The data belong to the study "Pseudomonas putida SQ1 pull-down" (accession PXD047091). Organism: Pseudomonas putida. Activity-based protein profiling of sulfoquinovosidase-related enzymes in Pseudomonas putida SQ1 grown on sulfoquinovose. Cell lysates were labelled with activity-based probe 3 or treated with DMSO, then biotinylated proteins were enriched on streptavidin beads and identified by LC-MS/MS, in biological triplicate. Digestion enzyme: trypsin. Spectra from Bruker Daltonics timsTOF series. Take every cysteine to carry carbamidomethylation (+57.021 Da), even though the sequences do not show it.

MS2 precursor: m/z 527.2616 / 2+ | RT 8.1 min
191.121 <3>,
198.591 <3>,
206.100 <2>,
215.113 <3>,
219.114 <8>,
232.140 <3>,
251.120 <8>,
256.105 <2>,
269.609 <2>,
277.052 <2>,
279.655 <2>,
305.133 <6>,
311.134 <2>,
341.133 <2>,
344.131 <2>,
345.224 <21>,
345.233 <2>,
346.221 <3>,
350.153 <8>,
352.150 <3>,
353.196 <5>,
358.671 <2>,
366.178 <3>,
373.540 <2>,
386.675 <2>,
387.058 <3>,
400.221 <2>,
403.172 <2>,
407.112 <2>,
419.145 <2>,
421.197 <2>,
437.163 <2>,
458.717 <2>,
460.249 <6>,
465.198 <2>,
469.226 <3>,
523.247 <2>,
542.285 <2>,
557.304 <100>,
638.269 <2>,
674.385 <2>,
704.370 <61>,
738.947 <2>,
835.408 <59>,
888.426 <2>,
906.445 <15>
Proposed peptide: FAMFPDIGR (prob. 99%)
Modifications: none
Molecular formula: C49H72N12O12S
Calculated monoisotopic mass: 1052.5113 Da
Neutral mass: 1052.509 Da
Peptide ends: one end was not made by the enzyme
Annotation:
  191.12 a2
  215.11 y2-NH3
  219.11 b2
  232.14 y2
  345.22 y3
  350.15 b3
  460.25 y4
  557.30 y5
  704.37 y6
  835.41 y7
  906.45 y8